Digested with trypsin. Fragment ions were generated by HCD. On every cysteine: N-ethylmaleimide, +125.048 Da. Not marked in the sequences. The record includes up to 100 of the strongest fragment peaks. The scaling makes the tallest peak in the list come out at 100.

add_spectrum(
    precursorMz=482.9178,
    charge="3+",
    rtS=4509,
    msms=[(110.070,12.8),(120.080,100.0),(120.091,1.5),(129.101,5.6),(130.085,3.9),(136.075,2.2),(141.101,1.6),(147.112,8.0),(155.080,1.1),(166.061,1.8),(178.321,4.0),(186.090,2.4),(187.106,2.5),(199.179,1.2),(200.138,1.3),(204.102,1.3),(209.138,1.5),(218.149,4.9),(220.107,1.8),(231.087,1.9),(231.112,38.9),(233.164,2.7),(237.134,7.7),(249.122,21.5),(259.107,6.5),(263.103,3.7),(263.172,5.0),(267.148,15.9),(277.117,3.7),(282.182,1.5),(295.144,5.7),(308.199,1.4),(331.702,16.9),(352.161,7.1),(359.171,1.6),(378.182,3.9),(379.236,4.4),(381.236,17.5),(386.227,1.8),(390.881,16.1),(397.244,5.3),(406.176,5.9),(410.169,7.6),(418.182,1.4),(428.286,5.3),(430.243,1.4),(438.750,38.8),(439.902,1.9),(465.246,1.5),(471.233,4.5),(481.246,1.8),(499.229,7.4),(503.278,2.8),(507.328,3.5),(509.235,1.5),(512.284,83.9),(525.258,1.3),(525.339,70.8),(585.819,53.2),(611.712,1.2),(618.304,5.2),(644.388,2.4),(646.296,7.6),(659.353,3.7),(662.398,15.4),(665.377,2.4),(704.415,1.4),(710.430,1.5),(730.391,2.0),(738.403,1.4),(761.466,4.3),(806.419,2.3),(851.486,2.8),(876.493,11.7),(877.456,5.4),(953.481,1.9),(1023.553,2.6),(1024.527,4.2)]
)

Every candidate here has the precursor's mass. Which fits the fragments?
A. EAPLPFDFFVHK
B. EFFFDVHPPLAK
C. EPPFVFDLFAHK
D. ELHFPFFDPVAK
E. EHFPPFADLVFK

Candidate B: EFFFDVHPPLAK. b and y ions matched in the spectrum: 2 for A, 16 for B, 5 for C, 3 for D and 3 for E.

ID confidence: 99%
Explained peaks: y1 147.112, y2 218.149, y4 428.286, y5 525.339, y5²⁺ 263.172, y6 662.398, y6²⁺ 331.702, y7 761.466, y7²⁺ 381.236, y8 876.493, y8²⁺ 438.750, y9 1023.553, y9²⁺ 512.284, y10²⁺ 585.819, y10³⁺ 390.881, y11²⁺ 659.353, y11³⁺ 439.902, b2 277.117, y1-H2O 129.101, y1-NH3 130.085, y2-H2O 200.138, y9-H2O²⁺ 503.278, b2-H2O 259.107, b3-H2O 406.176, a2 249.122, int VH-CO 209.138, int VH 237.134, int FD 263.103, int FF-CO 267.148, int PLA 282.182, int FF 295.144, int PPL 308.199, int DVH 352.161, int PPLA 379.236, int FFD 410.169, int FDVH 499.229, int FFDV 509.235, immonium H 110.070, immonium F 120.080